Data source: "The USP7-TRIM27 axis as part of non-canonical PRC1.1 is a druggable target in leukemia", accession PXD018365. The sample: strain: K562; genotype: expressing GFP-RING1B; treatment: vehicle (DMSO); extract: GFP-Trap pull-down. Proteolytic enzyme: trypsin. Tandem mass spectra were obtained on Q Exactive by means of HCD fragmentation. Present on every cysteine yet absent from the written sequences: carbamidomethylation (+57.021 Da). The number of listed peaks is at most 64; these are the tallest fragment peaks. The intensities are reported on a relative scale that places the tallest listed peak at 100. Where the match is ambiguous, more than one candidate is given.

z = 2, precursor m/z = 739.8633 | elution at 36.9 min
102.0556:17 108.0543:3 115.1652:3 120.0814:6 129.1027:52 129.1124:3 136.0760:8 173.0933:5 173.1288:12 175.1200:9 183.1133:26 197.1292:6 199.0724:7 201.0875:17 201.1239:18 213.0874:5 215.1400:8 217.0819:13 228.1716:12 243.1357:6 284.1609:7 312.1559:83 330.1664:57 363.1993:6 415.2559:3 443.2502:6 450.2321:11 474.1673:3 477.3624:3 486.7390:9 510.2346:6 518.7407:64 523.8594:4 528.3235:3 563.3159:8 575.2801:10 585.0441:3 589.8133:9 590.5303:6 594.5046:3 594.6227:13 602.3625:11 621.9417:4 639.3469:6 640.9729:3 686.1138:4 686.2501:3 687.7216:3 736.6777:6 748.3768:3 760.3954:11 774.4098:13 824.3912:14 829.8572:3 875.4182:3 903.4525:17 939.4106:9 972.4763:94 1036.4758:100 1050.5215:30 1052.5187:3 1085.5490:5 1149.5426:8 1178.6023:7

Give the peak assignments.
175.1200 -> y1 +R; 363.1993 -> y3 +TS; 450.2321 -> y4 +S; 563.3159 -> y5 +L; 824.3912 -> y7 +NM[+15.9949]; 1036.4758 -> y9 +PD; 518.7407 -> y9^2+; 575.2801 -> y10^2+ +L; 201.1239 -> b2 +IS; 330.1664 -> b3 +E; 443.2502 -> b4 +L; 760.3954 -> y7-64; 875.4182 -> y8-64; 972.4763 -> y9-64; 486.7390 -> y9-64^2+; 183.1133 -> b2-18; 312.1559 -> b3-18; 173.1288 -> a2; 415.2559 -> a4; 199.0724 -> SE-18 internal; 213.0874 -> PD internal; 215.1400 -> EL-28 internal; 217.0819 -> SE internal; 243.1357 -> EL internal; 474.1673 -> PDNM[+15.9949] internal; 102.0556 -> immonium E; 129.1124 -> immonium R

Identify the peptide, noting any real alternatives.
ISELPDNM[+15.9949]LSTSR
Posterior probability: 0.99
Likely co-fragmented peptide: AEVKFEGDTLVNR [z=2] - 201.0875 -> b2; 602.3625 -> y5; 774.4098 -> y7; 903.4525 -> y8; 1050.5215 -> y9